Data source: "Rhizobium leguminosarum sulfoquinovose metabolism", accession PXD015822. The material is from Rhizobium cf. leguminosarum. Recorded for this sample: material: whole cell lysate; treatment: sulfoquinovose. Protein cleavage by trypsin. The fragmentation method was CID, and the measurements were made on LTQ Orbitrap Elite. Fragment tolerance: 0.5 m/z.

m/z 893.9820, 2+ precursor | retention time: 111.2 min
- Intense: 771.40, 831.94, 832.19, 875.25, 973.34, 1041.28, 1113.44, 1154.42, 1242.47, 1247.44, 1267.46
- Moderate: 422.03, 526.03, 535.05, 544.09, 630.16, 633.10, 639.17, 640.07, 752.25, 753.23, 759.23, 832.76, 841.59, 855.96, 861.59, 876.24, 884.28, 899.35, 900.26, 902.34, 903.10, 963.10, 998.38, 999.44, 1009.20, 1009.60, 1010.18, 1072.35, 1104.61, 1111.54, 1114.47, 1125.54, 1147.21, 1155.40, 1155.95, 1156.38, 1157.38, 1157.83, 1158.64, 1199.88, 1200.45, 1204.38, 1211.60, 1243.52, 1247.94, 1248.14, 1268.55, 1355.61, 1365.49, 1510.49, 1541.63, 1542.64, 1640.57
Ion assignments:
422.03,y3
535.05,y4
633.10,b6
875.25,b8-H2O
1041.28,y8
1154.42,y9
1155.40,y9 iso1
1267.46,y10
1268.55,y10 iso1
1365.49,b12
1510.49,y13
1640.57,b14
First choice: YISGVILFEETLFQK [more likely than not, 65%]; alternatively MIADLEDVFILLHEK picked at isotope +1 [less likely, 10%]; alternatively something else [less likely, 25%]
Another sequence also explains some of the peaks.